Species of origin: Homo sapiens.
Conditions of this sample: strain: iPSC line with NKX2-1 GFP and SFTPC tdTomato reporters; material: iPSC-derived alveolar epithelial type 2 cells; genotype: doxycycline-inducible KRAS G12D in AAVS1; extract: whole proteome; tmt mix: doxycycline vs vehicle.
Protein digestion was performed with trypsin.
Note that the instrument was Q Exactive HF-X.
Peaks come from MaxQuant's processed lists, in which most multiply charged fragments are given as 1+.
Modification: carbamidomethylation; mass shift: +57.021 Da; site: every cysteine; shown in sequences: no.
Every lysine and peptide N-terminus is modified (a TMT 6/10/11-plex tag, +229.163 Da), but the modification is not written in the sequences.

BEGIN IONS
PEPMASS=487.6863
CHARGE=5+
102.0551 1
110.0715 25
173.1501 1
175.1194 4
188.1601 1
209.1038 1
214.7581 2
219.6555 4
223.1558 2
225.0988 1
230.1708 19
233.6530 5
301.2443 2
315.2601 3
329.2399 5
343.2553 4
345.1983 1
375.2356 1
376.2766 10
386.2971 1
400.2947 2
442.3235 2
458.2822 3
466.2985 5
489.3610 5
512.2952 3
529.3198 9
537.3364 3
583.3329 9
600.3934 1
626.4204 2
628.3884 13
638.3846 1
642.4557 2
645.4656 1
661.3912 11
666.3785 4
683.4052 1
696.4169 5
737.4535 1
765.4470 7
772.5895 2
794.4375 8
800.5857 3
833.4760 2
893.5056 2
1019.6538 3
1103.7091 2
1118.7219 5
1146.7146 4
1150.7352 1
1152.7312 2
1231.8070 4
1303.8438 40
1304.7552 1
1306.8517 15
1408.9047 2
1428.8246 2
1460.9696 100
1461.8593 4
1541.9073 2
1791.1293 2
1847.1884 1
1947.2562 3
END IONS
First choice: VHAEQVLNDKESHIK
Confidence in the match: 99%
Chemical formula: C99[13C]12H183N26[15N]3O31; Precursor mass error: +0.1 ppm; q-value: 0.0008; Precursor neutral mass: 2433.395 Da; Stretches of unproven order: N8-S12
Ion assignments:
102.06	imm(E)
110.07	imm(H)
230.17	intact tag
233.65	b2++
301.24	a1
329.24	b1
376.28	y1
466.30	b2
489.36	y2
537.34	b3
626.42	y3
638.38	a4
666.38	b4
794.44	b5
893.51	b6
1428.82	y8
1541.91	y9